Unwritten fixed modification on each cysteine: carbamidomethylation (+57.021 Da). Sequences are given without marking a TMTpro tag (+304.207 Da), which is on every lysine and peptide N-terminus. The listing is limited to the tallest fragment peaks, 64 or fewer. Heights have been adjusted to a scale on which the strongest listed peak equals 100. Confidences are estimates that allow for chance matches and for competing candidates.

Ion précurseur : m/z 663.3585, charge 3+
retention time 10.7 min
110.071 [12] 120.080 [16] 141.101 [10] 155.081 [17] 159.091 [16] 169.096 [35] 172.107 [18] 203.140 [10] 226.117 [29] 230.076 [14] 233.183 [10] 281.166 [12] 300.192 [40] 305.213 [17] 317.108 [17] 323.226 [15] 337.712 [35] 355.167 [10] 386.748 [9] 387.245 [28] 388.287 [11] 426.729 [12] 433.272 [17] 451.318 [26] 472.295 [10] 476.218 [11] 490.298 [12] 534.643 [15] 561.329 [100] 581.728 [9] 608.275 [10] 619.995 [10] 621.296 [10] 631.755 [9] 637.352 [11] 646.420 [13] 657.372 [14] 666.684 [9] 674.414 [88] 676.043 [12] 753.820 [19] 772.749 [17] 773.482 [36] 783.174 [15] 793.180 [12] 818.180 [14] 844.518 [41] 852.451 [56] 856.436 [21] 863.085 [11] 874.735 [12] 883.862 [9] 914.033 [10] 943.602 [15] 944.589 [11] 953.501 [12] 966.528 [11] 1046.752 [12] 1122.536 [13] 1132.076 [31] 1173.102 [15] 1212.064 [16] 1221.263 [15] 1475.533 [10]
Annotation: 203.140 y2 | 300.192 y3 | 433.272 b1 | 490.298 b2 | 561.329 b3 | 674.414 b4 | 773.482 b5 | 844.518 b6 | 646.420 a4 | 230.076 int. GDG | 317.108 int. NDS | 305.213 intact tag
Candidate sequences:
1. QGAIVAVTGDGVNDSPAL [0.99]
Mods: only the fixed ones; Error: -0.5 ppm; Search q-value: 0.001; Precursor neutral mass: 1987.054 Da; Peptide ends: one end was not made by the enzyme; Residues the ladder does not order: V7-S15, A17-L18

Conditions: Sample source (organism): Homo sapiens. The proteins underwent trypsin digestion. Acquisition: HCD on Orbitrap Astral.